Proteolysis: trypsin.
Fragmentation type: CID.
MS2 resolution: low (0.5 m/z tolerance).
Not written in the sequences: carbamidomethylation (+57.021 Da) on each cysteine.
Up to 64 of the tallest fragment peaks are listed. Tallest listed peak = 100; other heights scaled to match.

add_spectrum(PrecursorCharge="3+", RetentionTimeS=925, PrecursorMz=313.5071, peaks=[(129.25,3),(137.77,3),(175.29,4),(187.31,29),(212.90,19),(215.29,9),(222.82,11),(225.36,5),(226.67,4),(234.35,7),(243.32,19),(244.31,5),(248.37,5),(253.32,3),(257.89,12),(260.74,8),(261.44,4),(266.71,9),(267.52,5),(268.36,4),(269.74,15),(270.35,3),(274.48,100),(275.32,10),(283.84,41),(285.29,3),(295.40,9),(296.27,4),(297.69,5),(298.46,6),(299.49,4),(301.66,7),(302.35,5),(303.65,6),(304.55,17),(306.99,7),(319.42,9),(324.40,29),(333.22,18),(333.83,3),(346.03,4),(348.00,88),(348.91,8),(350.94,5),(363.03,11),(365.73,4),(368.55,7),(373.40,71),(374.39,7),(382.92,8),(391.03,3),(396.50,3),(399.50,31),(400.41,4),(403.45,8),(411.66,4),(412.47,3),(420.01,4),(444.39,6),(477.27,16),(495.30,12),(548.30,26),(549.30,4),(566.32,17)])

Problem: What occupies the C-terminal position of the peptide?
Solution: The residue is arginine (R).

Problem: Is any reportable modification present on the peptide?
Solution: No, nothing to report.

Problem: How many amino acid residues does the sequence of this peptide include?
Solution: A total of 8 residues.

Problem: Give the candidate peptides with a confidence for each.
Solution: EHEVAVVR
Confidence: 95%

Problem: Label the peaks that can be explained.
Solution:
274.48: y2
373.40: y3
283.84: b5^2
187.31: y3^2
324.40: b6-H2O^2
333.22: b6^2
566.32: b5
495.30: b4
222.82: y4^2
382.92: b7^2
374.39: y3 13C
444.39: y4
175.29: y1

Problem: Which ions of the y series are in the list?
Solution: y1, y2, y3 and y4.

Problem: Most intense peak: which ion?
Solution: It is y2 at m/z 274.48: the last 2 residues (VR), charge 1+.

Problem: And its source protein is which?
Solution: 2-oxoglutarate dehydrogenase, mitochondrial (A0A8W8HM48), residues 893 to 900; the same sequence is also encoded elsewhere (other genes: 4).

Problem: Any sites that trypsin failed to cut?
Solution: No missed cleavages.